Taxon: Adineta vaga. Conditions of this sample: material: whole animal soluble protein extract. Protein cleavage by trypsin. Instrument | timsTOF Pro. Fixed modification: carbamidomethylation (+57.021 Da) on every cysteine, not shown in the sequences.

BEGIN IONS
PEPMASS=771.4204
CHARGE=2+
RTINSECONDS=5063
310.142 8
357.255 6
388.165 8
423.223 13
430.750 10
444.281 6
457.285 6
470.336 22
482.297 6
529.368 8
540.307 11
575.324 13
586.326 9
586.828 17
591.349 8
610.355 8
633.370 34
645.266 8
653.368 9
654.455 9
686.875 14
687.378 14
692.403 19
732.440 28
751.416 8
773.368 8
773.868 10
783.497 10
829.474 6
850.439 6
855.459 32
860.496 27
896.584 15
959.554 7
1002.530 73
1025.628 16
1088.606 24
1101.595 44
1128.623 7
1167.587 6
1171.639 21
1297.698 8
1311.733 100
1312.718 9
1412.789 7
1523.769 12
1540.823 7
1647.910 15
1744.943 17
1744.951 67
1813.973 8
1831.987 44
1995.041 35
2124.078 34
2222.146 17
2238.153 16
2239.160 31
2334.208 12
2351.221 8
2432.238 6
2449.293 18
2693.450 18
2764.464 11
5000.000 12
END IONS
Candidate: ETPLVFYTFSPIK - fair / ETPLVFYTFSPLK - speculative
The sequence fits with Ile and with Leu.
Peaks accounted for, assuming the first: 310.142 is b3-H2O | 357.255 is y3 | 423.223 is b4-H2O | 444.281 is y4 | 457.285 is int. PLVF | 540.307 is b5 | 591.349 is y5 | 687.378 is b6 | 692.403 is y6 | 850.439 is b7 | 855.459 is y7 | 1002.530 is y8 | 1101.595 is y9 | 1167.587 is b10-H2O | 1311.733 is y11 | 1412.789 is y12